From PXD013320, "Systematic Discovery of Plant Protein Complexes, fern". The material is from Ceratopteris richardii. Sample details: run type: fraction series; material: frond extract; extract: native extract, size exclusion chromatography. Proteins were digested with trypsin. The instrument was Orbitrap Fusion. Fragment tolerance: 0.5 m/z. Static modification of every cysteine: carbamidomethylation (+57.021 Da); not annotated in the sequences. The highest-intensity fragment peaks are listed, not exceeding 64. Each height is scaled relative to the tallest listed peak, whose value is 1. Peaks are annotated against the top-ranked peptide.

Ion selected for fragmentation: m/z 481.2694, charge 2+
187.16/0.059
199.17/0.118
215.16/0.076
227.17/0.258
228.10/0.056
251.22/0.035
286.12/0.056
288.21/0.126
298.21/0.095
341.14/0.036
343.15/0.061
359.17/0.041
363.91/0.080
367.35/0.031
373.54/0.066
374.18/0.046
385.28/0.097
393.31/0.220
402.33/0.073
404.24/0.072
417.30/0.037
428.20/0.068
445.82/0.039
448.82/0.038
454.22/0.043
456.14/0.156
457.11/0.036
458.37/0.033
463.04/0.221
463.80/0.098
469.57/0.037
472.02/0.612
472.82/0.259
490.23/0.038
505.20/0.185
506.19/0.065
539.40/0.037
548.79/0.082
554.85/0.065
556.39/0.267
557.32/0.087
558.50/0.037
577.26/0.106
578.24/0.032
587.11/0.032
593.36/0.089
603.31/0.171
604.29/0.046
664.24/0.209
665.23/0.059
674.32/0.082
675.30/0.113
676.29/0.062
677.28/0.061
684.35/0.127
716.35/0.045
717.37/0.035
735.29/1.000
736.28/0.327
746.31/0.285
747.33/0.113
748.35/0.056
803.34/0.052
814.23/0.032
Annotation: a2 (199.17), b2 (227.17), y2 (288.21), b3 (298.21), b4 (385.28), b5-H2O (454.22), parent-H2O²⁺ (472.02), y4 (490.23), y5 (577.26), y5 13C (578.24), y6 (664.24), y6 13C (665.23), b7 (674.32), y7 (735.29), y7 13C (736.28)
Shortlist: {"LLASSSDLR": "99%"}
Chemical formula: C40H72N12O15
Monoisotopic mass: 960.5240 Da
Backbone bonds with an ion: 5 of 8
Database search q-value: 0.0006
Protein: FAD-binding domain-containing protein (KP509_31G037200, A0A8T2QXV4)
Location: 342-350
Organism: Ceratopteris richardii